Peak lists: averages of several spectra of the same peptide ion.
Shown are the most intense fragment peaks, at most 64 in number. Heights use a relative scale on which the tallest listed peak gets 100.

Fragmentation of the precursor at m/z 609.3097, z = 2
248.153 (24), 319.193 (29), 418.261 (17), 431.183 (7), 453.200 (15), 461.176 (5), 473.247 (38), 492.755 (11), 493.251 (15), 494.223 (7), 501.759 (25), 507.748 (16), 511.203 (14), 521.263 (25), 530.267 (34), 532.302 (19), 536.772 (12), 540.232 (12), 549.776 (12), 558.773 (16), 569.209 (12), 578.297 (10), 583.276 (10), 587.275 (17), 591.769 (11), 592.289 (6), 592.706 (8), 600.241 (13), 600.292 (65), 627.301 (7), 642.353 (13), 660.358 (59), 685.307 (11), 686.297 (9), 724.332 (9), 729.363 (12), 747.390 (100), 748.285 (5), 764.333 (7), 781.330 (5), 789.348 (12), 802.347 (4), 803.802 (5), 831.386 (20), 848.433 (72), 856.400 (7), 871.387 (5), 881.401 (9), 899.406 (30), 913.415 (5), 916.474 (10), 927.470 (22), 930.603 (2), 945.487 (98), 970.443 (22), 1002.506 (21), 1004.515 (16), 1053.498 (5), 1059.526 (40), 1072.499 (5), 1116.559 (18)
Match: TGGGPTSQNVATK
Confidence: confident, 99%
Mods: none | Monoisotopic mass: 1216.6048 Da | Bond coverage: 11 of 12 | Stretches of unproven order: T12-K13
Explained peaks: y2 (248.153); y3 (319.193); y4 (418.261); y5 (532.302); y6 (660.358); y7 (747.390); y8 (848.433); y9 (945.487); y9^2 (473.247); y10 (1002.506); y10^2 (501.759); y11 (1059.526); y11^2 (530.267); y12 (1116.559); y12^2 (558.773); b8 (686.297); b10 (899.406); b11 (970.443); y6-18 (642.353); y9-18 (927.470); y10-18^2 (492.755); y11-18^2 (521.263); y12-18^2 (549.776); b6-18 (453.200); b7-18 (540.232); b10-18 (881.401); prec-18^2 (600.292); TSQN internal (431.183); PTSQNV internal (627.301)

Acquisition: Taxonomy: Zea mays. Fragmentation was done with CID.